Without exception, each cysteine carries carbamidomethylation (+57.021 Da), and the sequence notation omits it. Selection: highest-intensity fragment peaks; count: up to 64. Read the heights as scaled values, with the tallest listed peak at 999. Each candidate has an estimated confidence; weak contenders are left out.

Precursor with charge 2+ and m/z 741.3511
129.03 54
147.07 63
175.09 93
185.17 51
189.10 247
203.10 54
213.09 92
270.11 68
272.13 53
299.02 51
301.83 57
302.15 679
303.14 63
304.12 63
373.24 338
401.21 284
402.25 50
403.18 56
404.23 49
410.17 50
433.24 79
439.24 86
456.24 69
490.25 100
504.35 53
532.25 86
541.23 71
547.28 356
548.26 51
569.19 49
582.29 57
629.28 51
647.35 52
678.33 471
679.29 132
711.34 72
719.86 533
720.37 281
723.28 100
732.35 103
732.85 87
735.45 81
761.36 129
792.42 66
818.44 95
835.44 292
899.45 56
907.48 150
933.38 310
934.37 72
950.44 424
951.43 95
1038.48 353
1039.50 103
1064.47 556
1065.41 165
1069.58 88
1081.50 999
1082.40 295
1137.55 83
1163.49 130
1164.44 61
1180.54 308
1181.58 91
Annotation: y1 (175.09), b2 (189.10), b3 (302.15), y2 (304.12), a4 (373.24), b4 (401.21), b4 isotope (402.25), y3 (403.18), y4 (490.25), a5 (504.35), b5 (532.25), y9++ (541.23), y5 (547.28), y5 isotope (548.26), b6-H2O (629.28), y6 (678.33), y6 isotope (679.29), prec-H2O++ (732.35), y7-NH3 (818.44), y7 (835.44), y8-NH3 (933.38), y8-NH3 isotope (934.37), y8 (950.44), y8 isotope (951.43), y9-NH3 (1064.47), y9-NH3 isotope (1065.41), y9 (1081.50), y9 isotope (1082.40), y10-NH3 (1163.49), y10-NH3 isotope (1164.44), y10 (1180.54), y10 isotope (1181.58)
Best candidate: MGLVMDR(cit)MGSVER
Chance of being right: 90%
Formula: C59H104N18O20S3; Taxon: Homo sapiens

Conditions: Species sampled: Homo sapiens. Digest: trypsin. Tandem mass spectra were obtained on Orbitrap Fusion Lumos by means of HCD fragmentation. Fragment tolerance: 0.5 m/z.